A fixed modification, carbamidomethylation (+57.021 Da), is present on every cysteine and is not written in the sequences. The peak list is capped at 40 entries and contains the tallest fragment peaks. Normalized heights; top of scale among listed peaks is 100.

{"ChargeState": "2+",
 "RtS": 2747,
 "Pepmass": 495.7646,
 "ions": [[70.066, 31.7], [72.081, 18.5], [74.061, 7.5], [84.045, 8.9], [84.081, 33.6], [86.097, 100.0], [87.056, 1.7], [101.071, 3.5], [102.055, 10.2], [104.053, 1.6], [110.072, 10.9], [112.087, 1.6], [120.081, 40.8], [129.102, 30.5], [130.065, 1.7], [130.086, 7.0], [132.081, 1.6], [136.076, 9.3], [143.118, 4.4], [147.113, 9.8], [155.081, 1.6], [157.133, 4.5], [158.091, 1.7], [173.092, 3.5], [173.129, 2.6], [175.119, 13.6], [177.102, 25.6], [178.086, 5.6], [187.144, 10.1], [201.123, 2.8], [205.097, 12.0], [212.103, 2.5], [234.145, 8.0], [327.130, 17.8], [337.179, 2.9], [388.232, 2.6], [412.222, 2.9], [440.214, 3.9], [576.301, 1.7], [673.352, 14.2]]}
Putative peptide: GFLPNDISK (very high, 98%)
PTMs: none | Formula: C45H71N11O14 | Calculated mass: 989.5182 Da | Precursor mass error: -3.6 ppm | Share of listed intensity explained: 74% | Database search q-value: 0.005 | Order not fixed by the main ion series: G1-F2, N5-I7
Ion assignments:
y(1) 147.113
y(2) 234.145
y(5) 576.301
y(6) 673.352
y(6)^2+ 337.179
b(2) 205.097
y(1)-H2O 129.102
y(1)-NH3 130.086
a(2) 177.102
internal IS-CO 173.129
internal IS 201.123
internal PN 212.103
internal PND 327.130
internal LPND 440.214
imm P 70.066
imm K-NH3 84.081
imm L/I 86.097
imm N 87.056
imm F 120.081

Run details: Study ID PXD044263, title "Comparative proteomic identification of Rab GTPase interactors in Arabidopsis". Sample species: Arabidopsis thaliana. Sample details: strain: Col-0; material: roots; treatment: naphthyl acetic acid; dose: 5 µM; time: 3 days after treatment (17 days growth); medium: 0.3x Murashige and Skoog, 1% sucrose, liquid; extract: anti-GFP co-immunoprecipitation of crosslinked microsomes. The digestion used trypsin. The peptides were measured on Q Exactive.